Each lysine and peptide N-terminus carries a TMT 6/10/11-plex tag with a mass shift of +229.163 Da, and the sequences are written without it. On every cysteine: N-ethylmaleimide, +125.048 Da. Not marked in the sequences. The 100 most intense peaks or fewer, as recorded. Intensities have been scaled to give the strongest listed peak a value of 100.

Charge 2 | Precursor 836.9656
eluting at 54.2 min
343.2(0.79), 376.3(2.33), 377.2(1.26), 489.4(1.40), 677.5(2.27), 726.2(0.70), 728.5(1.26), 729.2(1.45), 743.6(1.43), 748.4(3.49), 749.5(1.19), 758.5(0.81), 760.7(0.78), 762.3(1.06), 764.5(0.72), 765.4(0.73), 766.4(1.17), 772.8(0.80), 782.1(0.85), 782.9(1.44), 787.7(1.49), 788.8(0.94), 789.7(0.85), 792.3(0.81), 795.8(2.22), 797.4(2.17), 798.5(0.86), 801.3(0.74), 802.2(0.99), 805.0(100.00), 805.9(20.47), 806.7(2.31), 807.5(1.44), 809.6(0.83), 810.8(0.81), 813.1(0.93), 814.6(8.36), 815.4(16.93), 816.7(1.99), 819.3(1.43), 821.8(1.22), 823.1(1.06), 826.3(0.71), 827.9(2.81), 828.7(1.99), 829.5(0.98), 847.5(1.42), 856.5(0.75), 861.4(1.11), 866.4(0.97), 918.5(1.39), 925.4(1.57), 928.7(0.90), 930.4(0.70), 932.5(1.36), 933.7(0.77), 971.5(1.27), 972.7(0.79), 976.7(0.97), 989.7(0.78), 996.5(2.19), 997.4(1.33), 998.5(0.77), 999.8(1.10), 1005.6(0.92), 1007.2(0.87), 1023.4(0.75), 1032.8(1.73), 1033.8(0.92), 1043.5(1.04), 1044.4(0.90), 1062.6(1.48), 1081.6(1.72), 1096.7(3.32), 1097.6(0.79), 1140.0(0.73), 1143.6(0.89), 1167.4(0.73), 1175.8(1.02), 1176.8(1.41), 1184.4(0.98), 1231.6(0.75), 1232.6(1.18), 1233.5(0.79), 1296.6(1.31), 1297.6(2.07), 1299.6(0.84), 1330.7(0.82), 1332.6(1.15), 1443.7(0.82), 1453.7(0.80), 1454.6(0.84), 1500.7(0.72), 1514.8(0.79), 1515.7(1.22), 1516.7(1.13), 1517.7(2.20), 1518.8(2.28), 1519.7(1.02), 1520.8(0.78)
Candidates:
#1 FSM[Oxidation]GSAVAGMLK (prob. 0.90)
Elemental formula: C68[13C]8H127N15[15N]2O20S2
Error: +4.3 ppm
Explained intensity: 7%
Backbone bonds with an ion: 3 of 11
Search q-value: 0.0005
Protein: Complex I assembly factor ACAD9, mitochondrial (Acad9, Q8JZN5)
Protein positions: 309-320
Organism: Mus musculus
Observed mass: 1671.917 Da
Order taken from the database: F1-V7, G9-L11
Ion assignments: {"376.3": "y1", "677.5": "y4", "748.4": "y5", "749.5": "y5 isotope", "827.9": "prec-H2O++", "996.5": "b8", "997.4": "b8 isotope", "1297.6": "b11"}

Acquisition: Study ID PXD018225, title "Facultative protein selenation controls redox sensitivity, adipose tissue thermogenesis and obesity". In terms of species, the sample is from Mus musculus. The proteins were cleaved with trypsin. Precursors were fragmented using CID; instrument: LTQ Orbitrap Velos. The fragment scans are low resolution (about ±0.5 m/z).